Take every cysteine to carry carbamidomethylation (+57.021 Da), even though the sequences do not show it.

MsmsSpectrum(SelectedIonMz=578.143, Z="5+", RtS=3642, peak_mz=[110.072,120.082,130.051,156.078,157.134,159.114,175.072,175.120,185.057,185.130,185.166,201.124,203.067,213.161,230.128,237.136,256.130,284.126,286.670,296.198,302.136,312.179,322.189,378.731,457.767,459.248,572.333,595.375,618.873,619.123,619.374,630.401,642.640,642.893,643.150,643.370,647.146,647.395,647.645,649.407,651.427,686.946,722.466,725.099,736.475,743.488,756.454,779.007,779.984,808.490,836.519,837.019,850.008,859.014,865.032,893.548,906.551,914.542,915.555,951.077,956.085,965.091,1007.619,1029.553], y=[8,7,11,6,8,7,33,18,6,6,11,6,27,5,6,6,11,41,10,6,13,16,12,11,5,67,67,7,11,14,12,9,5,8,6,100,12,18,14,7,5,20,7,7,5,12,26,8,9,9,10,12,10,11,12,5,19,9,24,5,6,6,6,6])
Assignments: 175.120 [y1 +R], 312.179 [y2 +H], 459.248 [y3 +F], 230.128 [y3(2+)], 572.333 [y4 +I], 286.670 [y4(2+)], 643.370 [y5 +A], 322.189 [y5(2+)], 756.454 [y6 +L], 378.731 [y6(2+)], 457.767 [y8(2+) +GT], 1029.553 [y9 +D], 725.099 [y20(3+)], 203.067 [b2 +DS], 302.136 [b3 +V], 185.057 [b2-H2O], 284.126 [b3-H2O], 175.072 [a2], 157.134 [internal AL-CO], 185.130 [internal AL], 185.166 [internal VL-CO], 201.124 [internal LS], 213.161 [internal VL], 237.136 [internal VH], 110.072 [Imm-H], 120.082 [Imm-F]
Top hit: DSVLSLVHVKGRVLVALADGTLAIFHR
Conf.: strong
Monoisotopic mass: 2885.6603 Da; Source protein: C-Jun-amino-terminal kinase-interacting protein 3 (MAPK8IP3, Q9UPT6); Position in protein: 1000-1026; Taxon: Homo sapiens; Measured neutral mass: 2885.679 Da; Order not fixed by the main ion series: D1-S2, L4-V7, H8-A18, G20-T21

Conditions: The sample under study is from Homo sapiens. Enzyme used for proteolysis: trypsin. The data were collected using HCD fragmentation.